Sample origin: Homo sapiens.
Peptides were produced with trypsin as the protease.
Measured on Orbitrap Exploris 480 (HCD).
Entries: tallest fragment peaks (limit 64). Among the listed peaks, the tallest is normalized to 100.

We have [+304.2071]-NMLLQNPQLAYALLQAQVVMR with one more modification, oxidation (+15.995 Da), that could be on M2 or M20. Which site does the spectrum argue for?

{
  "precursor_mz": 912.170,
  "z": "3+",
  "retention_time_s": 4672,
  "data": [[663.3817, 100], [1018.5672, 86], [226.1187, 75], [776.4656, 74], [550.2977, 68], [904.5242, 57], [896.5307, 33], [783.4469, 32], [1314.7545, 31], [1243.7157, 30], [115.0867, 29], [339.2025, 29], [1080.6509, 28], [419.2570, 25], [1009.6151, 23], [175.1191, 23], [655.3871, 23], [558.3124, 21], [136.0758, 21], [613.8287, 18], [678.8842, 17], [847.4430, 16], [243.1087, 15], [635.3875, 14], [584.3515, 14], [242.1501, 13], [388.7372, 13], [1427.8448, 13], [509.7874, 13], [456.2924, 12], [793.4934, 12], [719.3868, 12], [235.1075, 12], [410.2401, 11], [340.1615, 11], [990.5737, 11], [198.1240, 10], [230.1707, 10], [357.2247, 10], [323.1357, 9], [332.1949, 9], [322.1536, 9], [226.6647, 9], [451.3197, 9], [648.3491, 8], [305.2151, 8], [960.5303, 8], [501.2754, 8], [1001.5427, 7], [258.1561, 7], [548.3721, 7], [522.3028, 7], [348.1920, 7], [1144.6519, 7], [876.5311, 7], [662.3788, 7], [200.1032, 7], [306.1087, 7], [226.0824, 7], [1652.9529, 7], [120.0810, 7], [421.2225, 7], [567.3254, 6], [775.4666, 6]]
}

Compatible with b3 at 663.3817, b4 at 776.4656 and b6 at 1018.5672: M20. Not compatible: M2. Site = M20; peptide = [+304.2071]-NMLLQNPQLAYALLQAQVVM[+15.9949]R.

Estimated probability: 0.99
Peaks accounted for: 136.0758: Imm-Y | 175.1191: y1 | 198.1240: internal PQ-CO | 200.1032: internal QA | 226.1187: internal PQ | 235.1075: internal AY | 242.1501: internal LQ | 243.1087: internal QN | 258.1561: y2-CH4SO | 305.2151: cleaved tag | 322.1536: y2 | 339.2025: internal PQL | 340.1615: internal QNP | 348.1920: internal LAY | 357.2247: y3-CH4SO | 410.2401: internal PQLA | 419.2570: b1 | 421.2225: y3 | 456.2924: y4-CH4SO | 522.3028: a2 | 550.2977: b2 | 584.3515: y5-CH4SO | 635.3875: a3 | 648.3491: y5 | 655.3871: y6-CH4SO | 663.3817: b3 | 719.3868: y6 | 776.4656: b4 | 783.4469: y7-CH4SO | 847.4430: y7 | 876.5311: a5 | 896.5307: y8-CH4SO | 904.5242: b5 | 960.5303: y8 | 990.5737: a6 | 1001.5427: b6-NH3 | 1009.6151: y9-CH4SO | 1018.5672: b6 | 1080.6509: y10-CH4SO | 1144.6519: y10 | 1243.7157: y11-CH4SO | 1314.7545: y12-CH4SO | 1427.8448: y13-CH4SO | 1652.9529: y15-CH4SO